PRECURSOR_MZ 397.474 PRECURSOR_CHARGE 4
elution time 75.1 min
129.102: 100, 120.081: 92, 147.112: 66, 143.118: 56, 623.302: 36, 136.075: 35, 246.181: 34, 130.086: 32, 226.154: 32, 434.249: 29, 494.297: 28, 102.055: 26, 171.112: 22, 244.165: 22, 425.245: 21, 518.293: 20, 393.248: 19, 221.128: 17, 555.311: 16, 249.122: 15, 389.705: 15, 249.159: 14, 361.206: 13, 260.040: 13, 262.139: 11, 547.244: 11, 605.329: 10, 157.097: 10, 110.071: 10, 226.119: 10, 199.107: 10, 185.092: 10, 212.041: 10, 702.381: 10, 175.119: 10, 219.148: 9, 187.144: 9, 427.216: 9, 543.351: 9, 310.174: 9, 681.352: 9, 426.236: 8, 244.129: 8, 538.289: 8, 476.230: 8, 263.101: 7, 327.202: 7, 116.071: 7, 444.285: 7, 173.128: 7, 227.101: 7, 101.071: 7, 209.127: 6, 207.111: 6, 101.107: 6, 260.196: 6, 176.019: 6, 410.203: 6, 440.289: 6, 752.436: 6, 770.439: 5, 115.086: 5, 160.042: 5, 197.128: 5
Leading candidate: KPTLDKPSPETFVK - 99%
PTMs: none
Theoretical neutral mass: 1585.8716 Da
Explained intensity: 52%
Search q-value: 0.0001
Precursor neutral mass: 1585.867 Da
Order taken from the database: K1-P2, K6-S8, P9-E10
Ion assignments:
129.102: 100 y1-18, 120.081: 92 imm(F), 147.112: 66 y1, 143.118: 56 ?, 623.302: 36 ?, 136.075: 35 ?, 246.181: 34 y2, 130.086: 32 y1-17, 226.154: 32 b2, 434.249: 29 b8^2, 494.297: 28 y4, 102.055: 26 imm(E), 171.112: 22 ?, 244.165: 22 ?, 425.245: 21 b8-18^2, 518.293: 20 ?, 393.248: 19 y3, 221.128: 17 ?, 555.311: 16 b5, 249.122: 15 ?, 389.705: 15 ?, 249.159: 14 ?, 361.206: 13 ?, 260.040: 13 ?, 262.139: 11 ?, 547.244: 11 ?, 605.329: 10 y5-18, 157.097: 10 ?, 110.071: 10 ?, 226.119: 10 ?, 199.107: 10 ?, 185.092: 10 ?, 212.041: 10 ?, 702.381: 10 y6-18, 175.119: 10 ?, 219.148: 9 ?, 187.144: 9 ?, 427.216: 9 int PTLD, 543.351: 9 ?, 310.174: 9 b3-17, 681.352: 9 ?, 426.236: 8 ?, 244.129: 8 ?, 538.289: 8 b5-17, 476.230: 8 ?, 263.101: 7 ?, 327.202: 7 b3, 116.071: 7 ?, 444.285: 7 ?, 173.128: 7 ?, 227.101: 7 ?, 101.071: 7 ?, 209.127: 6 b2-17, 207.111: 6 ?, 101.107: 6 a1, 260.196: 6 ?, 176.019: 6 ?, 410.203: 6 ?, 440.289: 6 b4, 752.436: 6 ?, 770.439: 5 ?, 115.086: 5 ?, 160.042: 5 ?, 197.128: 5 y3^2

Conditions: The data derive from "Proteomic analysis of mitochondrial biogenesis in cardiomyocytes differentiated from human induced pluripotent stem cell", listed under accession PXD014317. Species in the dataset: Homo sapiens and Mus musculus. The sample: material: iPSC-derived cardiomyocytes; time: day 13 of differentiation; extract: mitochondria-enriched protein extract. For digestion, trypsin was used. MS used: Q Exactive.